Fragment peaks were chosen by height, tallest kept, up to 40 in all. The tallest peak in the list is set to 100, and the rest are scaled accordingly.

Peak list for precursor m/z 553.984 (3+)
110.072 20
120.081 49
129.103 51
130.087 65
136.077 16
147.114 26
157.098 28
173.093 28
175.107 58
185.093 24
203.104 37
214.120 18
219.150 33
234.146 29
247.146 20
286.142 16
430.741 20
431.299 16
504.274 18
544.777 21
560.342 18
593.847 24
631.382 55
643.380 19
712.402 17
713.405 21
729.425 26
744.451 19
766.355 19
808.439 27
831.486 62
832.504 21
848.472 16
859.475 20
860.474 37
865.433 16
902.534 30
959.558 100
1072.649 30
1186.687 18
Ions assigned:
mz,ion
147.114,y_1
431.299,y_4
560.342,y_5
631.382,y_6
902.534,y_9
959.558,y_10
1072.649,y_11
1186.687,y_12
593.847,y_12++
643.380,y_13++
729.425,y_15++
203.104,b_2
129.103,y_1-H2O
130.087,y_1-NH3
185.093,b_2-H2O
286.142,b_3-H2O
175.107,a_2
157.098,internal VG
173.093,internal TA
214.120,internal VN
Best hit: TTTAVNLGASLAEVGKK (99%)
Calculated monoisotopic mass: 1658.9203 Da; Share of listed intensity explained: 58%; Backbone bonds with an ion: 10 of 16; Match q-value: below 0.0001; Protein: Sporulation initiation inhibitor protein Soj (DEACI_0443, A0A8S0WL41); Residues: 17-33; Taxon: Acididesulfobacillus acetoxydans; Order not shown by the fragments: T3-A4, A9-L11, V14-K16

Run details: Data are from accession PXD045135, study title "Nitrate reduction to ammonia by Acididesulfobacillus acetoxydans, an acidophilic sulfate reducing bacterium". The sample under study is from Acididesulfobacillus acetoxydans. Recorded for this sample: strain: DSM 29876; material: cells; medium: anoxic basal medium with glycerol and yeast extract; time: mid-exponential phase; treatment: nitrate as electron acceptor (20 mM nitrate). Protein digestion was performed with trypsin. MS instrument: Orbitrap Exploris 480 | fragmentation: HCD.